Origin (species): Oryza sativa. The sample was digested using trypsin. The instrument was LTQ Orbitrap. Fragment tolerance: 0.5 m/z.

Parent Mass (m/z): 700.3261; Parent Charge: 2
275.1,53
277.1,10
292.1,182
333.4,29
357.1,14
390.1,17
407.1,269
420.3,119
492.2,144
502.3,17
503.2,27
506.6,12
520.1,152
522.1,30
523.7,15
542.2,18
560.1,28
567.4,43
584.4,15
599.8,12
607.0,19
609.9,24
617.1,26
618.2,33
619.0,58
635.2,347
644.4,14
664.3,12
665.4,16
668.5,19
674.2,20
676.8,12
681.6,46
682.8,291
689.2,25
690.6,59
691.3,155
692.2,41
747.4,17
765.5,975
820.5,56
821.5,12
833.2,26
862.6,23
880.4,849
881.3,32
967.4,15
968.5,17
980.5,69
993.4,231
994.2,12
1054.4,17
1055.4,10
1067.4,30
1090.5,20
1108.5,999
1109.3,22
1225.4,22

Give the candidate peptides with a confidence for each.
YQDIDPTFSGTR
How sure: firm, 99%
Could also be: -

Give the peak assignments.
275.1 b2-NH3 | 292.1 b2 | 333.4 y3 | 407.1 b3 | 420.3 y4 | 492.2 a4 | 503.2 b4-NH3 | 520.1 b4 | 567.4 y5 | 609.9 y11-H2O^2 | 617.1 b5-H2O | 618.2 b5-NH3 | 619.0 y11^2 | 635.2 b5 | 691.3 p-H2O^2 | 765.5 y7 | 833.2 b7 | 880.4 y8 | 881.3 y8+i | 980.5 b8 | 993.4 y9 | 994.2 y9+i | 1067.4 b9 | 1108.5 y10 | 1109.3 y10+i | 1225.4 b11